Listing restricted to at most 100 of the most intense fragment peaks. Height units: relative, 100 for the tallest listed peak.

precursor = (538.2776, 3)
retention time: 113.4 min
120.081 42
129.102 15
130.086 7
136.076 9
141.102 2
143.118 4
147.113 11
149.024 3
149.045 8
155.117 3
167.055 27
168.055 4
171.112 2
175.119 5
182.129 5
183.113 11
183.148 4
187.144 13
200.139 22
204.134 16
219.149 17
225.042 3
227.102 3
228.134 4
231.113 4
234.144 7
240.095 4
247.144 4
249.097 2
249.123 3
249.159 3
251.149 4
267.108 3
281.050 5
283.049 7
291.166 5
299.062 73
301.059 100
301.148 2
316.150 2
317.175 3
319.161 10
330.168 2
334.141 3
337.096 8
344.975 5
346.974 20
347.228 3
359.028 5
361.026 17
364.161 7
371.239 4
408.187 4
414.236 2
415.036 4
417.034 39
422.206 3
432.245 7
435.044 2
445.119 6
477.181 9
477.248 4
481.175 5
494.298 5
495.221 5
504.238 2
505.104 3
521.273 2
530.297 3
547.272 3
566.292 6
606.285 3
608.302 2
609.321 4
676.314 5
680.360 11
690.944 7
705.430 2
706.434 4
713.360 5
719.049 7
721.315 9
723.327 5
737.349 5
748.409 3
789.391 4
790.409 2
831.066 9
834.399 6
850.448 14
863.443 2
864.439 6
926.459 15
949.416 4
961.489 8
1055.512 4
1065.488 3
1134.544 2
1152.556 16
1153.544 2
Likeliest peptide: VFTLPEHLEDLN(deam)GK (very high)
Calculated monoisotopic mass: 1611.8144 Da; Mass error: -2.1 ppm; Matched intensity: 21%; Bonds covered: 10 of 13; Source protein: Fimbrin, putative (A0A3Q0KEJ8); Taxon: Schistosoma mansoni; Neutral mass: 1611.811 Da; Order not fixed by the main ion series: V1-F2, T3-L4, P5-E6
Interpreted peaks: 120.081: F immonium, 129.102: y1-H2O+, 130.086: y1-NH3+, 147.113: y1+, 204.134: y2+, 219.149: a2+, 247.144: b2+, 301.148: y3-H2O+, 319.161: y3+, 414.236: y4-H2O+, 432.245: y4+, 547.272: y5+, 676.314: y6+, 789.391: y7+, 926.459: y8+, 1134.544: y10-H2O+, 1152.556: y10+

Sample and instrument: Organism of origin: Schistosoma mansoni. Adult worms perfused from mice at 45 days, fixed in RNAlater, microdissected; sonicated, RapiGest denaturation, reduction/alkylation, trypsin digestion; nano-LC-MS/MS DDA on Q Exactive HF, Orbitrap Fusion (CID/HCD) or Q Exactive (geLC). Experimental condition: material: male head; time: adult, 45 days after mouse infection; sex: male. Protein digestion was performed with trypsin.